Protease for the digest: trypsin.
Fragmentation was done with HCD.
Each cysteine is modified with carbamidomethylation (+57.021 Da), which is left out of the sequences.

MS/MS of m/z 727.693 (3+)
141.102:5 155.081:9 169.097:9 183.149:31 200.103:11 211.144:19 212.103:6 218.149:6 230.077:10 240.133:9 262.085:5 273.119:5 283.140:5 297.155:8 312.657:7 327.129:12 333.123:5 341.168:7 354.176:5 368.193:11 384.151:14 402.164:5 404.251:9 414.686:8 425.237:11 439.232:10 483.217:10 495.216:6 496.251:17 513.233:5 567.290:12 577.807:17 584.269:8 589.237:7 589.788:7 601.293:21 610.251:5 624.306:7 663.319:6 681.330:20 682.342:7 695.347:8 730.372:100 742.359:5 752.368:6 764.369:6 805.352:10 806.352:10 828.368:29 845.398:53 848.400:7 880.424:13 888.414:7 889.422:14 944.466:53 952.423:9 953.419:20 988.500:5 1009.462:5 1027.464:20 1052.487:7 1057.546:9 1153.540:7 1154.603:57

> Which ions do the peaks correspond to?
y2 218.15
y4 404.25
y7 730.37
y8 845.40
y9 944.47
y10 1057.55
y11 1154.60
y11^2+ 577.81
b3 200.10
b4 297.16
b5 368.19
b6 439.23
b7 496.25
b9 624.31
b10 695.35
b13 880.42
b14 1027.46
y8-NH3 828.37
y8-NH3^2+ 414.69
int AP-CO 141.10
int AP 169.10
int PL-CO 183.15
int PL 211.14
int PN 212.10
int ND 230.08
int AAP 240.13
int GGM(ox) 262.09
int DPN 327.13
int AGGM(ox) 333.12
int PAAGG 354.18
int PLVD 425.24
int PNDSV 513.23
int PNDSVA 584.27

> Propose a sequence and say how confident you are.
- GAAPAAGGAAAGGM(ox)PLVDPNDSVAK [99%]

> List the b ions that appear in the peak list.
b3, b4, b5, b6, b7, b9, b10, b13 and b14.